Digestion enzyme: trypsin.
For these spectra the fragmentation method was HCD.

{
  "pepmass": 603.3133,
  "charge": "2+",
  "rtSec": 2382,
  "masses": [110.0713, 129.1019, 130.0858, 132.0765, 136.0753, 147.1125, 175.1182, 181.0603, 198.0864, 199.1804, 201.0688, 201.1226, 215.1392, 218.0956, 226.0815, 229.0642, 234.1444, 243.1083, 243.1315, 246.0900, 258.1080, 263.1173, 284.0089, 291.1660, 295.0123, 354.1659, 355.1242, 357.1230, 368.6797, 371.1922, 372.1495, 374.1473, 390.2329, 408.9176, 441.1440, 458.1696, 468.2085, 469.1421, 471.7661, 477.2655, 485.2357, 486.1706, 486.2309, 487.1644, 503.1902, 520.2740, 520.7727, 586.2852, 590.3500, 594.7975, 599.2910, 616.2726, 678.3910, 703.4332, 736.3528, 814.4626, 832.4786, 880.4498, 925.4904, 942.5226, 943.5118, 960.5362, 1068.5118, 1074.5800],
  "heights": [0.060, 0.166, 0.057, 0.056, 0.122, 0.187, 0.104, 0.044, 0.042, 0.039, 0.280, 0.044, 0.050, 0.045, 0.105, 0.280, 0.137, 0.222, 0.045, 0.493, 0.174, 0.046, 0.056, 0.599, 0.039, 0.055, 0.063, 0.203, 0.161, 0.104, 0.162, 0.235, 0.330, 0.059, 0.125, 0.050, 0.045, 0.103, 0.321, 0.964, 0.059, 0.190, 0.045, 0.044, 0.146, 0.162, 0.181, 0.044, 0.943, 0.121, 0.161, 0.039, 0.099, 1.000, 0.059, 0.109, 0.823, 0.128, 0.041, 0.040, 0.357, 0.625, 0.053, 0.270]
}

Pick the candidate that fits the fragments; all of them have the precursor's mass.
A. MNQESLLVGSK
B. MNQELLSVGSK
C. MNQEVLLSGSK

MNQELLSVGSK (B). b and y ions that find a matching peak: 11 for A, 14 for B and 10 for C.

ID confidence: high, 99%
Peak assignments: 129.1019 y1-H2O | 130.0858 y1-NH3 | 147.1125 y1 | 201.1226 int. LS | 215.1392 int. EL-CO | 218.0956 a2 | 229.0642 b2-NH3 | 234.1444 y2 | 243.1083 int. NQ | 243.1315 int. EL | 246.0900 b2 | 258.1080 int. QE | 291.1660 y3 | 357.1230 b3-NH3 | 371.1922 int. QEL | 372.1495 int. NQE | 374.1473 b3 | 390.2329 y4 | 471.7661 y9-H2O++ | 477.2655 y5 | 485.2357 int. NQEL | 503.1902 b4 | 590.3500 y6 | 594.7975 p-NH3++ | 616.2726 b5 | 703.4332 y7 | 814.4626 y8-H2O | 832.4786 y8 | 942.5226 y9-H2O | 943.5118 y9-NH3 | 960.5362 y9 | 1074.5800 y10